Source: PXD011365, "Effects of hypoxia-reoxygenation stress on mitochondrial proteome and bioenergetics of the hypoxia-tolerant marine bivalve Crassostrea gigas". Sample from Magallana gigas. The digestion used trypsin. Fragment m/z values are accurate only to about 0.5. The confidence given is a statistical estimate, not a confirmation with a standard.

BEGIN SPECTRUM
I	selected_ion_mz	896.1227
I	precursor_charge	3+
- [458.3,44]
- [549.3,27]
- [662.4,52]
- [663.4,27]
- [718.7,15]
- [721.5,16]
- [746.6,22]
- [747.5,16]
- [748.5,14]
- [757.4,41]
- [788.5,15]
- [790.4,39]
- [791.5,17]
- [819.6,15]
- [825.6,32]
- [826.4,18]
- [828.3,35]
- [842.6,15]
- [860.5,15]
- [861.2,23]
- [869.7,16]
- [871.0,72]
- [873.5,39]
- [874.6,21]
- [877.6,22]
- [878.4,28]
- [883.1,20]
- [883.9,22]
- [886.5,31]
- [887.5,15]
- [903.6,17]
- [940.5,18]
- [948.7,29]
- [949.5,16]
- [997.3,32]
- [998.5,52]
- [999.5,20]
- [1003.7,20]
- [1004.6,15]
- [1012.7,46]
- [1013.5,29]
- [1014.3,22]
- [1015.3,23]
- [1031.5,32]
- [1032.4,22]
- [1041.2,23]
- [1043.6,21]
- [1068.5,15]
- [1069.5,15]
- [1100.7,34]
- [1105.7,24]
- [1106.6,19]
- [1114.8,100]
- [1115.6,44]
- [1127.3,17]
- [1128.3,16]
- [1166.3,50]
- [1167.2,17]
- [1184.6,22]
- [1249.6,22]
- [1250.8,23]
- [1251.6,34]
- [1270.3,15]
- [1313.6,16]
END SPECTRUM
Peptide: IAAVNADEHQSLGGQYQIQGFPTIK as its M+1 isotope (0.50); IAAVN(+0.98)ADEHQSLGGQYQIQGFPTIK (0.25); IAAVNADEHQ(+0.98)SLGGQYQIQGFPTIK (0.05); IAAVNADEHQSLGGQ(+0.98)YQIQGFPTIK (0.05)
Measured neutral mass: 2685.346 Da (M+1 peak)
Fragment ions, taking the likeliest candidate:
  1114.8 b21^2+
  662.4 y6
  1166.3 y21^2+
  1012.7 b19^2+
  458.3 y4
  790.4 y7
  828.3 b16^2+
  1251.6 y23^2+
  1031.5 y9
  948.7 b18^2+
  663.4 y6 iso1
  1105.7 b21-18^2+
  1041.2 b20^2+
  1032.4 y9 iso1
  1249.6 b12
  746.6 b15^2+
  1003.7 b19-18^2+
  883.1 y16^2+ or b17-18^2+
  903.6 y8
  791.5 y7 iso1
  718.7 y13^2+
  1270.3 b24^2+